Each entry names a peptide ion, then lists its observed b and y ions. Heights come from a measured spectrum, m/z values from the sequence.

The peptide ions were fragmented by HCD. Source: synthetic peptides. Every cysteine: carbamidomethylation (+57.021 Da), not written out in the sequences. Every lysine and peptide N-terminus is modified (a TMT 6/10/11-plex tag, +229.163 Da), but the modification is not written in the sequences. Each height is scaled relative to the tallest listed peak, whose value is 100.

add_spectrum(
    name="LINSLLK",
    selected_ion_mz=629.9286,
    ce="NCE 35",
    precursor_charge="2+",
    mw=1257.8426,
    peak_list=[(343.254,100.00,"b1"),(376.276,62.30,"y1"),(456.338,52.20,"b2"),(489.360,37.67,"y2"),(570.381,27.54,"b3"),(602.444,18.84,"y3"),(657.413,26.10,"b4"),(689.476,27.54,"y4"),(770.497,31.88,"b5"),(803.519,55.08,"y5"),(883.581,24.63,"b6"),(916.603,47.83,"y6")]
)

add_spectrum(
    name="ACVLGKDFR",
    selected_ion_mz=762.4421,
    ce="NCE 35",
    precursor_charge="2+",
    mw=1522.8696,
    peak_list=[(175.119,20.00,"y1"),(301.207,10.00,"b1"),(322.187,100.00,"y2"),(437.214,3.00,"y3"),(461.238,12.00,"b2"),(560.306,6.00,"b3"),(601.852,13.00,"b7^2+"),(612.342,4.00,"y8^2+"),(673.390,7.00,"b4"),(675.386,5.00,"b8^2+"),(730.412,30.00,"b5"),(851.494,8.00,"y5"),(964.578,8.00,"y6"),(1063.646,5.00,"y7"),(1202.697,64.99,"b7"),(1223.677,13.00,"y8"),(1349.765,13.00,"b8")]
)

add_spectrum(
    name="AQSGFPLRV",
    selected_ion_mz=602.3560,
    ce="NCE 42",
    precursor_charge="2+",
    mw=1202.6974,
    peak_list=[(118.086,2.00,"y1"),(274.187,6.00,"y2"),(301.207,32.01,"b1"),(387.271,2.00,"y3"),(429.266,24.00,"b2"),(484.324,13.00,"y4"),(516.298,13.00,"b3"),(543.817,9.00,"b8^2+"),(573.319,77.00,"b4"),(631.393,3.00,"y5"),(688.414,7.00,"y6"),(720.388,100.00,"b5"),(775.446,10.00,"y7"),(817.441,4.00,"b6"),(903.505,14.00,"y8"),(930.525,12.00,"b7")]
)

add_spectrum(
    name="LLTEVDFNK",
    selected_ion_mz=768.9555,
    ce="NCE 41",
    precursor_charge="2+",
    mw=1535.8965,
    peak_list=[(343.254,100.00,"b1"),(376.276,35.01,"y1"),(456.338,46.00,"b2"),(490.319,25.00,"y2"),(557.386,27.00,"b3"),(637.387,52.98,"y3"),(686.429,50.98,"b4"),(752.414,25.00,"y4"),(785.497,13.00,"b5"),(851.482,14.00,"y5"),(900.524,42.99,"b6"),(980.525,9.00,"y6"),(1047.592,6.00,"b7"),(1081.573,12.00,"y7"),(1161.635,4.00,"b8"),(1194.657,10.00,"y8")]
)

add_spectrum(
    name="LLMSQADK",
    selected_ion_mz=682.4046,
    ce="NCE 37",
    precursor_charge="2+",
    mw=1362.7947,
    peak_list=[(343.254,58.98,"b1"),(376.276,100.00,"y1"),(456.338,48.00,"b2"),(491.303,17.00,"y2"),(562.340,20.00,"y3"),(587.379,27.00,"b3"),(674.411,18.01,"b4"),(690.398,12.00,"y4"),(777.430,27.00,"y5"),(802.469,14.00,"b5"),(873.507,9.00,"b6"),(908.471,32.01,"y6"),(988.534,34.01,"b7"),(1021.555,29.00,"y7")]
)

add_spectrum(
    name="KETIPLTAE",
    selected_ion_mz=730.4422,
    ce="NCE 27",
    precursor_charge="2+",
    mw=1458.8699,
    peak_list=[(148.060,7.00,"y1"),(219.098,8.00,"y2"),(320.145,11.00,"y3"),(465.805,72.02,"b4^2+"),(514.331,21.00,"b5^2+"),(530.282,56.98,"y5"),(570.873,85.01,"b6^2+"),(621.397,100.00,"b7^2+"),(656.916,64.01,"b8^2+"),(716.471,5.00,"b2"),(817.518,14.00,"b3"),(930.602,62.99,"b4"),(1140.739,11.00,"b6"),(1241.787,3.00,"b7")]
)

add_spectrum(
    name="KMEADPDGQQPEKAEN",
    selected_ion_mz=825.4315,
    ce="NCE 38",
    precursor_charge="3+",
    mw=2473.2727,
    peak_list=[(294.218,2.00,"b1^2+"),(359.738,2.00,"b2^2+"),(424.259,10.00,"b3^2+"),(458.750,4.00,"y6^2+"),(459.778,4.00,"b4^2+"),(517.291,100.00,"b5^2+"),(565.818,2.00,"b6^2+"),(587.428,4.00,"b1"),(623.331,18.99,"b7^2+"),(651.842,5.00,"b8^2+"),(690.398,6.00,"y4"),(715.871,12.00,"b9^2+"),(718.469,1.00,"b2"),(779.900,6.00,"b10^2+"),(847.511,4.00,"b3"),(916.494,26.00,"y6"),(918.548,3.00,"b4"),(1033.575,17.00,"b5"),(1044.552,2.00,"y7"),(1229.632,3.00,"y9"),(1245.655,3.00,"b7"),(1302.676,1.00,"b8"),(1430.735,1.00,"b9"),(1441.712,2.00,"y11")]
)

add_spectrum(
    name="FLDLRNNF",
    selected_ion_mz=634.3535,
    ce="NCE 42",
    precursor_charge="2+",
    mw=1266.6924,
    peak_list=[(166.086,3.00,"y1"),(280.129,3.00,"y2"),(377.239,26.00,"b1"),(394.172,2.00,"y3"),(437.771,7.00,"b5^2+"),(490.323,17.00,"b2"),(494.793,2.00,"b6^2+"),(550.273,4.00,"y4"),(551.814,2.00,"b7^2+"),(605.350,100.00,"b3"),(663.357,70.02,"y5"),(718.434,12.00,"b4"),(778.384,3.00,"y6"),(891.468,6.00,"y7")]
)

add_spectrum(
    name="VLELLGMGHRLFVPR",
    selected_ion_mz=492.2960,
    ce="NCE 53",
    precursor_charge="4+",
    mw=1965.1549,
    peak_list=[(175.119,24.00,"y1"),(272.172,18.99,"y2"),(329.239,100.00,"b1"),(371.240,4.00,"y3"),(442.323,66.99,"b2"),(491.291,2.00,"y8^2+"),(518.309,9.00,"y4"),(571.365,68.99,"b3"),(585.322,1.00,"y10^2+"),(631.393,13.00,"y5"),(684.449,6.00,"b4")]
)

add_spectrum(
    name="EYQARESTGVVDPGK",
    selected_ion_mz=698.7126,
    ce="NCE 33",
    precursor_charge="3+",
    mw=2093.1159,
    peak_list=[(265.679,8.00,"y3^2+"),(323.192,2.00,"y4^2+"),(359.213,4.00,"b1"),(376.276,5.00,"y1"),(433.297,4.00,"y2"),(439.240,3.00,"b5^2+"),(503.761,2.00,"b6^2+"),(522.276,1.00,"b2"),(530.350,83.98,"y3"),(547.277,1.00,"b7^2+"),(597.801,1.00,"b8^2+"),(626.312,4.00,"b9^2+"),(645.377,7.00,"y4"),(650.335,2.00,"b3"),(675.846,9.00,"b10^2+"),(721.372,1.00,"b4"),(725.380,7.00,"b11^2+"),(744.445,4.00,"y5"),(782.894,100.00,"b12^2+"),(868.462,3.00,"y14^2+"),(1564.781,1.00,"b12")]
)

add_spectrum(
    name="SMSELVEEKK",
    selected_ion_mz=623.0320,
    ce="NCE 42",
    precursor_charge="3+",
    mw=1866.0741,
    peak_list=[(317.202,89.99,"b1"),(367.270,35.01,"y2^2+"),(376.276,91.99,"y1"),(431.792,36.01,"y3^2+"),(448.243,42.99,"b2"),(496.313,18.01,"y4^2+"),(535.275,30.00,"b3"),(545.847,12.00,"y5^2+"),(602.389,17.00,"y6^2+"),(664.317,100.00,"b4"),(666.911,6.00,"y7^2+"),(710.427,16.00,"y8^2+"),(733.534,13.00,"y2"),(746.410,7.00,"b9^2+"),(775.947,11.00,"y9^2+"),(777.401,62.01,"b5"),(862.576,9.00,"y3"),(876.470,29.00,"b6"),(991.619,18.01,"y4"),(1005.512,22.00,"b7"),(1090.687,10.00,"y5"),(1134.555,12.00,"b8"),(1203.771,4.00,"y6"),(1332.814,2.00,"y7")]
)

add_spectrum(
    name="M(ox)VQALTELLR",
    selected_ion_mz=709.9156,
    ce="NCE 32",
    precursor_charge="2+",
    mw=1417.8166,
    peak_list=[(175.119,100.00,"y1"),(377.206,37.50,"b1"),(401.287,50.00,"y3"),(476.274,12.50,"b2"),(604.333,12.50,"b3"),(631.377,12.50,"y5"),(675.370,12.50,"b4"),(744.461,12.50,"y6"),(788.454,12.50,"b5"),(815.499,25.00,"y7"),(943.557,37.50,"y8"),(1018.544,37.50,"b7"),(1042.625,62.50,"y9"),(1131.628,25.00,"b8"),(1244.712,12.50,"b9")]
)

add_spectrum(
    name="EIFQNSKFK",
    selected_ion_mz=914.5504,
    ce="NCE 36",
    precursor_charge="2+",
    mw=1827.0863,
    peak_list=[(359.213,100.00,"b1"),(376.276,62.01,"y1"),(472.297,73.00,"b2"),(484.321,8.00,"y4^2+"),(523.344,34.01,"y2"),(541.342,8.00,"y5^2+"),(605.371,8.00,"y6^2+"),(619.365,34.01,"b3"),(653.382,17.00,"b7^2+"),(678.906,15.00,"y7^2+"),(726.916,10.00,"b8^2+"),(735.448,35.01,"y8^2+"),(747.424,31.01,"b4"),(861.467,23.00,"b5"),(880.602,18.99,"y3"),(948.499,14.00,"b6"),(967.634,32.01,"y4"),(1081.677,36.01,"y5"),(1209.736,32.01,"y6"),(1305.757,13.00,"b7"),(1356.804,47.00,"y7"),(1452.825,18.01,"b8"),(1469.888,25.00,"y8")]
)